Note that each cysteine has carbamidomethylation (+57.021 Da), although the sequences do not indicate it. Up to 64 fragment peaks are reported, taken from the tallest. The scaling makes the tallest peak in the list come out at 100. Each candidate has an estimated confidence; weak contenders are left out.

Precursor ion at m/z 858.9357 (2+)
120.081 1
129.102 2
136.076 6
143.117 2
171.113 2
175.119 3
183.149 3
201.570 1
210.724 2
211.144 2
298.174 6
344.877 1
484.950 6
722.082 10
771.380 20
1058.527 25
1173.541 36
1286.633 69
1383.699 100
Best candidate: AVYPLDSSIYTQFGR
Confidence: almost certain, 99%
Elemental formula: C79H117N19O24
Calculated mass: 1715.8519 Da
Intensity explained: 91%
Bonds covered: 7 of 14
Protein's organism: Chlamydomonas reinhardtii
Observed mass: 1715.857 Da
Order not fixed by the main ion series: A1-V2, S7-I9, Y10-G14
Interpreted peaks: 1383.699 [y12]; 1286.633 [y11]; 1173.541 [y10]; 1058.527 [y9]; 771.380 [y6]; 136.076 [imm(Y)]; 183.149 [internal-PL-CO]; 175.119 [y1]; 211.144 [internal-PL]; 171.113 [b2]; 143.117 [a2]; 120.081 [imm(F)]

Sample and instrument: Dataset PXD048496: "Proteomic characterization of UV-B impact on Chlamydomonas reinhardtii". Organism of origin: Chlamydomonas reinhardtii. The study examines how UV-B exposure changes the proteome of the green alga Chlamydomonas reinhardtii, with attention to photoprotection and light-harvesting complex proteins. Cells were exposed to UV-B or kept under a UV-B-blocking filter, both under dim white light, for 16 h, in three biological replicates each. Sample conditions: material: cells, membrane-enriched pellet; treatment: control (UV-B blocked); time: 16 h; medium: High Salt Medium. Enzyme used for proteolysis: trypsin. Measured on Q Exactive HF.